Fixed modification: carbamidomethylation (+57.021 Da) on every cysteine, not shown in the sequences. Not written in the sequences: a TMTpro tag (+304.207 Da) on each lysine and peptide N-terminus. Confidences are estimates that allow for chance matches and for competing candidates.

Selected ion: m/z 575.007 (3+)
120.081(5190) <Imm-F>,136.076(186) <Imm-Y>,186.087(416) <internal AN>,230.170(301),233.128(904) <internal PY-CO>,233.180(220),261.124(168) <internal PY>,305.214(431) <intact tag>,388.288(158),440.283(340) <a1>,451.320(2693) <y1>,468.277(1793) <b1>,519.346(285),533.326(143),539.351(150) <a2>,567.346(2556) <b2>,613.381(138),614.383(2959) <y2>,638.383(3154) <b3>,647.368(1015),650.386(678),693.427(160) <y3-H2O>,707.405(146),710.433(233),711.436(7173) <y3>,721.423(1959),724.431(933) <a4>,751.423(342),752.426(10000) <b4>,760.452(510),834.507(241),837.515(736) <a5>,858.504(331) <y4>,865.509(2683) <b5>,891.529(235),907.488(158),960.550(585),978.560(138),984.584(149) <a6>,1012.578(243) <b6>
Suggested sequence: YVANLFPYK, confident, 99%
Mods: only the fixed ones | Chemical formula: C72[13C]14H129N13[15N]4O19 | Monoisotopic mass: 1722.0002 Da | Bonds covered: 8 of 8 | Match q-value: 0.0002 | Neutral mass: 1721.999 Da

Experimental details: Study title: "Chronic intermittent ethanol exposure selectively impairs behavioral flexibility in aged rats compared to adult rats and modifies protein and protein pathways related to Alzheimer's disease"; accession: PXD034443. This sample is of Rattus norvegicus origin. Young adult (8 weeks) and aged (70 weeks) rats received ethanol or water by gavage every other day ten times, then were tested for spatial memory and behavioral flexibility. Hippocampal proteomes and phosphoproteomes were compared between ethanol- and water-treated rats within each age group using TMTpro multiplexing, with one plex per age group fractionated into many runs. Sample details: material: hippocampus; time: aged (70 weeks old at start); tmt mix: ethanol gavage and water gavage rats; fraction: 23. Enzyme: trypsin. Instrument: Q Exactive HF.